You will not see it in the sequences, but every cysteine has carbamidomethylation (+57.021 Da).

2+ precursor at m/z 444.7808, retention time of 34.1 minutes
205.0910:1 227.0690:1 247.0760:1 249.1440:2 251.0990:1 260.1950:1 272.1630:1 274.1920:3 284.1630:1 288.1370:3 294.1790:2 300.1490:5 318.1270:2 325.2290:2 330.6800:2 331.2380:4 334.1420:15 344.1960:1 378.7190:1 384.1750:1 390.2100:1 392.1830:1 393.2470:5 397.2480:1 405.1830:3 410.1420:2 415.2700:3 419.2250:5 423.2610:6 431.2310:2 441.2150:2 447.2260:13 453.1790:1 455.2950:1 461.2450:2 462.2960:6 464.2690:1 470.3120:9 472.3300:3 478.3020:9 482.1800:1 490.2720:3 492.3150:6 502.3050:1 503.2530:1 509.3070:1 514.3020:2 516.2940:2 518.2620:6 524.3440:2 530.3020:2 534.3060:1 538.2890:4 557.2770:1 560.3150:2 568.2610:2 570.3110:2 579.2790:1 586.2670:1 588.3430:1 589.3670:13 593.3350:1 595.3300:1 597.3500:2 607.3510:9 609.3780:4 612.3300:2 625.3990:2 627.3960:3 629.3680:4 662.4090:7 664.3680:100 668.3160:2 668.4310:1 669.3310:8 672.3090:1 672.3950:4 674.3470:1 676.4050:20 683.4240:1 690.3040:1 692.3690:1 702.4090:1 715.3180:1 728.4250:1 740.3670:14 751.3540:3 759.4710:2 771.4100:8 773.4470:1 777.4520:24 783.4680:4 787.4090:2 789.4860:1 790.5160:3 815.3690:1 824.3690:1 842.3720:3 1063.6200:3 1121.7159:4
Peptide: VLSPVFVK
Reliability: probable
Elemental formula: C44H73N9O10
Precursor mass error: -1.1 ppm
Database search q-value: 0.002
Measured neutral mass: 887.547 Da
Stretches of unproven order: F6-K8
Fragment annotation: 393.2470: y3; 397.2480: b4; 478.3020: b5-H2O; 492.3150: y4; 589.3670: y5; 676.4050: y6; 789.4860: y7

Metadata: The sample was sourced from Flavobacterium johnsoniae. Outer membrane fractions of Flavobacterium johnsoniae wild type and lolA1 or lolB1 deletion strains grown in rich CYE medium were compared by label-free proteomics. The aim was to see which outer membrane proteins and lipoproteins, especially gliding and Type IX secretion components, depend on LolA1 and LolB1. The enzyme used for digestion was trypsin. Measured on timsTOF Pro.